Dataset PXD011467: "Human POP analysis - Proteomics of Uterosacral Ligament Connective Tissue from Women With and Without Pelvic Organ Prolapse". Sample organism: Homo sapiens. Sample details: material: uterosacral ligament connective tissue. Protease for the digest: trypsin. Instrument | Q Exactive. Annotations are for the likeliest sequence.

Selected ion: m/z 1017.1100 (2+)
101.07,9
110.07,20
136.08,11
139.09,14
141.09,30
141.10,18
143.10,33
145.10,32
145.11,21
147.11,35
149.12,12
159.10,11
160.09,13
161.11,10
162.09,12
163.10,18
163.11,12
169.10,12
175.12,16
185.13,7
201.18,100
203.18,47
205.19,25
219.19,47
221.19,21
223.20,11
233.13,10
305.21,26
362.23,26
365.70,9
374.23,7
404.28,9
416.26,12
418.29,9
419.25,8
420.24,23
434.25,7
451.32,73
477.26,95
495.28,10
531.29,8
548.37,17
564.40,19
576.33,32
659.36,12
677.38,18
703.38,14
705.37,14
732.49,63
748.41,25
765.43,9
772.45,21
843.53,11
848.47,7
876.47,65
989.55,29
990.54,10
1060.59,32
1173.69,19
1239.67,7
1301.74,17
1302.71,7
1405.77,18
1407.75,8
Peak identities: y1 +K(itraq8) = 451.32; y2 +L = 564.40; y4 +PA = 732.49; b1 +(itraq8)-G = 362.23; b2 +D = 477.26; b3 +V = 576.33; b4 +T = 677.38; b5 +A = 748.41; b6 +Q = 876.47; b7 +I = 989.55; b8 +A = 1060.59; b9 +L = 1173.69; b10 +Q = 1301.74; y5-NH3 = 843.53; b4-H2O = 659.36; a6 = 848.47; imm(Q) = 101.07; tag ion = 305.21
Peptide: (itraq8)-GDVTAQIALQPALK(itraq8) (prob. 99%)
Formula: C77[13C]14H157N23[15N]2O26
Calculated mass: 2032.2142 Da
Error: -4.3 ppm
Explained intensity: 41%
Source protein: Superoxide dismutase [Mn], mitochondrial (SOD2, P04179)
Species: Homo sapiens